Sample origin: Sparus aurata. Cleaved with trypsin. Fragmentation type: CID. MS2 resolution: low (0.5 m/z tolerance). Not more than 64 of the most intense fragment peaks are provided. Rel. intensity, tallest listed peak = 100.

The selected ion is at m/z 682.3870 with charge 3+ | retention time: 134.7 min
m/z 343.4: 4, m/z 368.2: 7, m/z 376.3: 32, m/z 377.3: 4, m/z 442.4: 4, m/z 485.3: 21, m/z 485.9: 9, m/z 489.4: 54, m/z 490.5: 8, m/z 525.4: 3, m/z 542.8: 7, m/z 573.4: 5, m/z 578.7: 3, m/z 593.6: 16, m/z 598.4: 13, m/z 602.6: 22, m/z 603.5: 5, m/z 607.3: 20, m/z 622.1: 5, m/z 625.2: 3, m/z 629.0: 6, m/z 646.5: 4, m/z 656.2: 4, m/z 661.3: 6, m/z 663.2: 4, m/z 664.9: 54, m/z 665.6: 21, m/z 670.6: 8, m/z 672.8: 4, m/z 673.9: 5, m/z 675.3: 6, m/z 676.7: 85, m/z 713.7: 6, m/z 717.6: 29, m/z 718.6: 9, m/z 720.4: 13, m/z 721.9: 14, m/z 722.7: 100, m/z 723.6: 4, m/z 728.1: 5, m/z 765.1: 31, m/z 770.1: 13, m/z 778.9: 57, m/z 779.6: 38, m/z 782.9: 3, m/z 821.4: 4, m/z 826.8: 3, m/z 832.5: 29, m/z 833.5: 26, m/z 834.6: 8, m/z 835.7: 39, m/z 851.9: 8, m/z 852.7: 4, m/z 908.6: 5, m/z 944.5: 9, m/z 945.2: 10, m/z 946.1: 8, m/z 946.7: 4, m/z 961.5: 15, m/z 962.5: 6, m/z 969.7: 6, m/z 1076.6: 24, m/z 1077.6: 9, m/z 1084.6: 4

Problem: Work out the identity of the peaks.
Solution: y1+ +K[+229.1629] at 376.3, y2+ +L at 489.4, y3+ +I at 602.6, y4+ +D at 717.6, y5+ +D at 832.5, y6+ +H at 969.7, y6++ at 485.3, y7+ +D at 1084.6, y7++ at 542.8, y12++ at 851.9, b1+ +[+229.1629]-I at 343.4, b2+ +V at 442.4, b3+ +M at 573.4, b4+ +F at 720.4, b6+ +IQ at 961.5, b7+ +D at 1076.6, b9++ +HD at 664.9, b10++ +D at 722.7, b11++ +I at 778.9, b12++ +L at 835.7, b6-NH3+ at 944.5, b11-H2O++ at 770.1, b8++ or y8++ at 607.3, precursor-H2O+++ at 676.7, y1+ M+1 at 377.3, y2+ M+1 at 490.5, y3+ M+1 at 603.5, y4+ M+1 at 718.6, b6+ M+1 at 962.5, b7+ M+1 at 1077.6

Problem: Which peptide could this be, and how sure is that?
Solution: [+229.1629]-IVMFIQDHDDILK[+229.1629]
Est. probability: 0.99

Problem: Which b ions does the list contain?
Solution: b1, b2, b3, b4, b6, b7, b9, b10, b11 and b12.

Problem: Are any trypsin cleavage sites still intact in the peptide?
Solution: None were missed.